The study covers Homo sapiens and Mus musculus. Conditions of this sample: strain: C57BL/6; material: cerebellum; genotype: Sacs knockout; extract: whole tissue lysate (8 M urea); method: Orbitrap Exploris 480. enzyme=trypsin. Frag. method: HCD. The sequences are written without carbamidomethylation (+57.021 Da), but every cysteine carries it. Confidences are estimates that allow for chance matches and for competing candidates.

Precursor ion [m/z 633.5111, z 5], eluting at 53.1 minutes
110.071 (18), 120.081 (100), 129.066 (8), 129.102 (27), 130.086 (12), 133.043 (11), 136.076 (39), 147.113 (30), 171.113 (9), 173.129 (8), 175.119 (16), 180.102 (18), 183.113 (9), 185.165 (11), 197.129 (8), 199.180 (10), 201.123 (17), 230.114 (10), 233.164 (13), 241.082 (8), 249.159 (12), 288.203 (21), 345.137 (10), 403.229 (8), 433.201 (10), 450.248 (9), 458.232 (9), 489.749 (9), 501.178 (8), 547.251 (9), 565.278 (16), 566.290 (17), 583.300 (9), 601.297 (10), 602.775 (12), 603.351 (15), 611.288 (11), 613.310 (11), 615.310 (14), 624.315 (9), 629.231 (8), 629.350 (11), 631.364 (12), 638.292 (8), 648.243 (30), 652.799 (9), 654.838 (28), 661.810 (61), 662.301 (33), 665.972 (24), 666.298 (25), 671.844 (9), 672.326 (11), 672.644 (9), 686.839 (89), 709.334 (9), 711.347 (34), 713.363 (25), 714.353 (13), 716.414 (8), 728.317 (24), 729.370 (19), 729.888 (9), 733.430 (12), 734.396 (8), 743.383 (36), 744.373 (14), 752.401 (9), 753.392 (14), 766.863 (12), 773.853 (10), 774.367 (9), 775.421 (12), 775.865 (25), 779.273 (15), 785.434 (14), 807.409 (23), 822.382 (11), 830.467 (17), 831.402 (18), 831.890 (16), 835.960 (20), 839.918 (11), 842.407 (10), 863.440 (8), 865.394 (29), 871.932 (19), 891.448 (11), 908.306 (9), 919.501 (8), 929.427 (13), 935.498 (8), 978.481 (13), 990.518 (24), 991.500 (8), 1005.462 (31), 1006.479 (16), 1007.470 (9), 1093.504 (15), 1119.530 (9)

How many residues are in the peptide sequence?
Residue count: 25.

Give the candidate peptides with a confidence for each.
LRTM(+15.99)LITHM(+15.99)QDLQEVTQDLHYENFR (99%)

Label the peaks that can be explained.
175.119 y1; 565.278 y4; 865.394 y6; 433.201 y6++; 978.481 y7; 489.749 y7++; 1093.504 y8; 547.251 y8++; 611.288 y9++; 661.810 y10++; 711.347 y11++; 775.865 y12++; 631.364 b5; 686.839 b11++; 458.232 b11+++; 743.383 b12++; 807.409 b13++; 871.932 b14++; 729.370 b18+++; 602.775 y9-NH3++; 652.799 y10-H2O++; 766.863 y12-H2O++; 110.071 imm. H; 120.081 imm. F; 136.076 imm. Y

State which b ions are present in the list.
b5, b11, b12, b13, b14 and b18.